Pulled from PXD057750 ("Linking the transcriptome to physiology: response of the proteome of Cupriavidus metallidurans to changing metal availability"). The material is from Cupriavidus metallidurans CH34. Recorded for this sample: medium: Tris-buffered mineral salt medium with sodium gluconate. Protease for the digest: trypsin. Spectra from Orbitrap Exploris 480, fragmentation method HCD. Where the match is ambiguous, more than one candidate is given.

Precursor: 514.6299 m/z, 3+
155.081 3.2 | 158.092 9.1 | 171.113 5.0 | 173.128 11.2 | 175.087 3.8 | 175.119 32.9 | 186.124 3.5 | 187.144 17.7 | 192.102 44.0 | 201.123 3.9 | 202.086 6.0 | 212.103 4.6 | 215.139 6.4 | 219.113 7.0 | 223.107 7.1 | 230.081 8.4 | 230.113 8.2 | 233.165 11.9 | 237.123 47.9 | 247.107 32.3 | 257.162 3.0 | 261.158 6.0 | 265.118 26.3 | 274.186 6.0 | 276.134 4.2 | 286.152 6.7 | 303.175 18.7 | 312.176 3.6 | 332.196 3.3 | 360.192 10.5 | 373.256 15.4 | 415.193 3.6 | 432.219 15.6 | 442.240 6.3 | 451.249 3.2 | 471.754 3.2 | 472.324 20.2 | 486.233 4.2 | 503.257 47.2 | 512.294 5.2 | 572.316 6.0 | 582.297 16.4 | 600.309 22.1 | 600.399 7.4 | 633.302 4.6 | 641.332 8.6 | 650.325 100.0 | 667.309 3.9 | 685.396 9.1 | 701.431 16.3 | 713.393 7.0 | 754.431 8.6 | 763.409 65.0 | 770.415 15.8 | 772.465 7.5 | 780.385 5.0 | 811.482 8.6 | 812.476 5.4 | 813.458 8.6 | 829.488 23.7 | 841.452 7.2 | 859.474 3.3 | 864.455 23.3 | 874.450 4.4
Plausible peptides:
- REGVASLGATQVVVR [near certain, 99%]
Modifications: none
Molecular formula: C65H116N22O21
Monoisotopic mass: 1540.8685 Da
Bond coverage: 11 of 14
Species: Cupriavidus metallidurans
Observed mass: 1540.868 Da
Residues whose order the peaks leave open: R1-E2, G3-V4, A5-S6
Annotated peaks:
155.081 3.2 = unassigned | 158.092 9.1 = y(1)-NH3 | 171.113 5.0 = unassigned | 173.128 11.2 = unassigned | 175.087 3.8 = unassigned | 175.119 32.9 = y(1) | 186.124 3.5 = unassigned | 187.144 17.7 = unassigned | 192.102 44.0 = unassigned | 201.123 3.9 = unassigned | 202.086 6.0 = unassigned | 212.103 4.6 = internal GAT-H2O | 215.139 6.4 = unassigned | 219.113 7.0 = unassigned | 223.107 7.1 = unassigned | 230.081 8.4 = unassigned | 230.113 8.2 = internal GAT | 233.165 11.9 = unassigned | 237.123 47.9 = unassigned | 247.107 32.3 = unassigned | 257.162 3.0 = y(2)-NH3 | 261.158 6.0 = unassigned | 265.118 26.3 = unassigned | 274.186 6.0 = y(2) | 276.134 4.2 = unassigned | 286.152 6.7 = b(2) | 303.175 18.7 = unassigned | 312.176 3.6 = unassigned | 332.196 3.3 = unassigned | 360.192 10.5 = unassigned | 373.256 15.4 = y(3) | 415.193 3.6 = unassigned | 432.219 15.6 = unassigned | 442.240 6.3 = b(4) | 451.249 3.2 = unassigned | 471.754 3.2 = b(10)++ | 472.324 20.2 = y(4) | 486.233 4.2 = unassigned | 503.257 47.2 = unassigned | 512.294 5.2 = unassigned | 572.316 6.0 = a(6) | 582.297 16.4 = b(6)-H2O | 600.309 22.1 = b(6) | 600.399 7.4 = unassigned | 633.302 4.6 = unassigned | 641.332 8.6 = unassigned | 650.325 100.0 = unassigned | 667.309 3.9 = unassigned | 685.396 9.1 = a(7) | 701.431 16.3 = y(6) | 713.393 7.0 = b(7) | 754.431 8.6 = unassigned | 763.409 65.0 = unassigned | 770.415 15.8 = b(8) | 772.465 7.5 = y(7) | 780.385 5.0 = unassigned | 811.482 8.6 = y(8)-H2O | 812.476 5.4 = unassigned | 813.458 8.6 = a(9) | 829.488 23.7 = y(8) | 841.452 7.2 = b(9) | 859.474 3.3 = unassigned | 864.455 23.3 = unassigned | 874.450 4.4 = unassigned
Probable second peptide in the scan: YTIFAEGAR (2+, m/z 514.26): 265.118 -> b(2), 303.175 -> y(3), 432.219 -> y(4), 503.257 -> y(5), 650.325 -> y(6), 763.409 -> y(7), 864.455 -> y(8)